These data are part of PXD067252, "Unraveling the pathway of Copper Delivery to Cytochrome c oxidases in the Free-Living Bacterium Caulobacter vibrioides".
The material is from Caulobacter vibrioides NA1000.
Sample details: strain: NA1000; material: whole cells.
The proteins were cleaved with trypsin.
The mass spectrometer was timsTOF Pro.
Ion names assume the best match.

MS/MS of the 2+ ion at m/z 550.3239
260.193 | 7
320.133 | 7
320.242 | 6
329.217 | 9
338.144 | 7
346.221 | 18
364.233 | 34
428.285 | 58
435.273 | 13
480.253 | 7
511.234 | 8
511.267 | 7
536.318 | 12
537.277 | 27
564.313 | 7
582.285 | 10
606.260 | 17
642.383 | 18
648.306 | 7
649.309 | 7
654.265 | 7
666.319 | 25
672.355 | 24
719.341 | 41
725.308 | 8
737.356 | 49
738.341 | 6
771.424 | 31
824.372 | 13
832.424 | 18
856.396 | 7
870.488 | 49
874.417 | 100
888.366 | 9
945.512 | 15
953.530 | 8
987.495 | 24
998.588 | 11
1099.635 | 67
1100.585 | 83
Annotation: {"y2": 260.193, "y4": 428.285, "y6": 642.383, "y7": 771.424, "y8": 870.488, "y9": 998.588, "b3": 329.217, "b6": 672.355, "b9": 953.530, "precursor": 1099.635}
Best candidate: TKVEVDPALK, probability 99%
Modifications: none
Molecular formula: C49H86N12O16
Mass error: +4.3 ppm
Intensity explained: 32%
Bonds covered: 7 of 9
Protein's organism: Caulobacter vibrioides
Stretches of unproven order: V5-D6, P7-A8